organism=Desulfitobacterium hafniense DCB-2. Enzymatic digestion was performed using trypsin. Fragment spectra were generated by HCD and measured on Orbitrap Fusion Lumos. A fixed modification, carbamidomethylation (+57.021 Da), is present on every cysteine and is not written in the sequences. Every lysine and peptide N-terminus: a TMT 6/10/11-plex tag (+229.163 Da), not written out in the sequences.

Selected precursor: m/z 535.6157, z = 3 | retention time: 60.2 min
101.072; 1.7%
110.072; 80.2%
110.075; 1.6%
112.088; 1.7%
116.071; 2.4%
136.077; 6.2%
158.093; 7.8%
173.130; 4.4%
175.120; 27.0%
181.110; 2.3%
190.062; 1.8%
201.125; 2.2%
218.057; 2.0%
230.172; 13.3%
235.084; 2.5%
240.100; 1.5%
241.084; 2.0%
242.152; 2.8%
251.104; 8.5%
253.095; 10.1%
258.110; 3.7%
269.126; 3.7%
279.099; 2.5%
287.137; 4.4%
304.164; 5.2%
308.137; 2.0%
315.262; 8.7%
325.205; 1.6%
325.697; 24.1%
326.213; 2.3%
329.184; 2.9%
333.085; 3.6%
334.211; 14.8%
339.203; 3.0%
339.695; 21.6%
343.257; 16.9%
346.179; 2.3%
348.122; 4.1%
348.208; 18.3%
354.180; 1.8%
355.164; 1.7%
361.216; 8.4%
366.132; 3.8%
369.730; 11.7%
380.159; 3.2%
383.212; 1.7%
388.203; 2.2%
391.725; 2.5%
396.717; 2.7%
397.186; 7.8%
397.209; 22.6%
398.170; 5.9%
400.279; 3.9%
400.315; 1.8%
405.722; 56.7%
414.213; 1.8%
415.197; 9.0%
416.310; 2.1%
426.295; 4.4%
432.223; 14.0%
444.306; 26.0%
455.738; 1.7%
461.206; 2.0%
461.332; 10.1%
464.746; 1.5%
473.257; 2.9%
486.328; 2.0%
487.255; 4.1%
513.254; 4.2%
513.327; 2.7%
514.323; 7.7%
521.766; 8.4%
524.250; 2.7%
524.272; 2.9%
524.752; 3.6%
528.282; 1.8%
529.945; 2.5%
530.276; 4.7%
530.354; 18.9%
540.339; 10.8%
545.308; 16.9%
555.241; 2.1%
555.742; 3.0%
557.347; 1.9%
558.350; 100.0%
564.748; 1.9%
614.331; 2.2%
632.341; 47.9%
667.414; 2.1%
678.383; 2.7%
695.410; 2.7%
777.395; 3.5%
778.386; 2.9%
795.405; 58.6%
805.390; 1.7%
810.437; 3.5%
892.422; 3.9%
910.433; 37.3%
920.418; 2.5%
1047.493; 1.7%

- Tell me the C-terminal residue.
  Arginine [R].

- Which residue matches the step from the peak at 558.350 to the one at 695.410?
  Between the peaks lies a gap of 137.060, matching histidine (H), for which the residue mass is 137.059.

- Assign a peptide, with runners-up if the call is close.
  ITNHDYSIQER
Match probability: 99%

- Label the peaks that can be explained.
  101.07: imm Q; 110.07: imm H; 112.09: imm R-NH3; 136.08: imm Y; 158.09: y1-NH3; 173.13: internal SI-CO; 175.12: y1; 201.13: internal SI; 230.17: intact tag; 240.10: internal QE-H2O; 242.15: internal IQ; 251.10: internal YS; 253.10: internal HD; 258.11: internal QE; 279.10: internal DY; 287.14: y2-NH3; 304.16: y2; 315.26: a1; 329.18: internal SIQ; 339.20: b4-H2O²⁺; 339.70: b4-NH3²⁺; 343.26: b1; 348.12: internal DYS-H2O; 348.21: b4²⁺; 366.13: internal DYS; 396.72: b5-H2O²⁺; 397.21: b5-NH3²⁺; 405.72: b5²⁺; 414.21: y3-H2O; 415.20: y3-NH3; 416.31: a2; 426.30: b2-H2O; 432.22: y3; 444.31: b2; 487.26: b6²⁺; 521.77: b7-H2O²⁺; 524.25: y8²⁺; 528.28: y4-NH3; 529.95: precursor-NH3³⁺; 530.28: precursor-NH3³⁺+i; 530.35: a3; 540.34: b3-H2O; 545.31: y4; 558.35: b3; 614.33: y5-H2O; 632.34: y5; 667.41: a4; 678.38: b4-NH3; 695.41: b4; 777.40: y6-H2O; 778.39: y6-NH3; 795.41: y6; 810.44: b5; 892.42: y7-H2O; 910.43: y7; 1047.49: y8

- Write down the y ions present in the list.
  y1, y2, y3, y4, y5, y6, y7 and y8.